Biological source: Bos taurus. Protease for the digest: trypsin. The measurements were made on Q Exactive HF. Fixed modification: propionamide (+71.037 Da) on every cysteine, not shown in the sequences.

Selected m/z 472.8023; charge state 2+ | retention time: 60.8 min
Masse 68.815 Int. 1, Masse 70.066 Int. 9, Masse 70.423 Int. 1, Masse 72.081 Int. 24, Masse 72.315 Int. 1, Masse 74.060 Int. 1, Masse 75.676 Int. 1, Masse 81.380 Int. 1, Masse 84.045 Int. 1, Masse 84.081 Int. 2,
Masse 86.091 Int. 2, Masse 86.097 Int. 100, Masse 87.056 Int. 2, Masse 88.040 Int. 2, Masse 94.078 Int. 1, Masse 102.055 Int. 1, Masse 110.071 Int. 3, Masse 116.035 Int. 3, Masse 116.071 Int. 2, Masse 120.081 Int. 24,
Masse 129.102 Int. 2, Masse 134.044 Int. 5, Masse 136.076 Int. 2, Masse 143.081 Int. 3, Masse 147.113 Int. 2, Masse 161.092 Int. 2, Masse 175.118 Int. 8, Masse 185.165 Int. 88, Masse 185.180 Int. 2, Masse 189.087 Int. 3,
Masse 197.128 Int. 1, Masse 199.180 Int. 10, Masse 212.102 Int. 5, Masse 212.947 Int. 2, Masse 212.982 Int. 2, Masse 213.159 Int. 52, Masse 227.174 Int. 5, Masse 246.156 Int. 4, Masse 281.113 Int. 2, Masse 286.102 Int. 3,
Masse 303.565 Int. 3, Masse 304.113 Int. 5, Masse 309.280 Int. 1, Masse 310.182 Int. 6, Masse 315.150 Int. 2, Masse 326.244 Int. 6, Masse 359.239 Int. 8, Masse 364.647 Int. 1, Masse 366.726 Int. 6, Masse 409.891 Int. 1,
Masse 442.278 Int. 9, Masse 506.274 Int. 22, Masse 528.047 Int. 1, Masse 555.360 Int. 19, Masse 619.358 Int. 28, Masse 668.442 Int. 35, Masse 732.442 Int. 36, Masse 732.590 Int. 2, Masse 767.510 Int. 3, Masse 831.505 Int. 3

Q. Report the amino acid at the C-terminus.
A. Arginine (R)

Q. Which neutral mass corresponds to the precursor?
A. Neutral mass = 2 × (m/z − 1.00728) = 943.590 Da.

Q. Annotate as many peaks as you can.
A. [(72.081, "immonium V"), (86.097, "immonium L/I"), (175.118, "y1"), (185.165, "a2"), (199.180, "internal-IL-CO"), (213.159, "b2"), (227.174, "internal-IL"), (246.156, "y2"), (310.182, "y5++"), (326.244, "b3"), (359.239, "y3"), (366.726, "y6++"), (442.278, "y4-CH4SO"), (506.274, "y4"), (555.360, "y5-CH4SO"), (619.358, "y5"), (668.442, "y6-CH4SO"), (732.442, "y6"), (767.510, "y7-CH4SO"), (831.505, "y7")]

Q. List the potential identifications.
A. LVILM[+15.9949]LAR - 99%

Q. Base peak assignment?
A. m/z 86.097 is labelled immonium L/I, which refers to the immonium ion of leucine or isoleucine.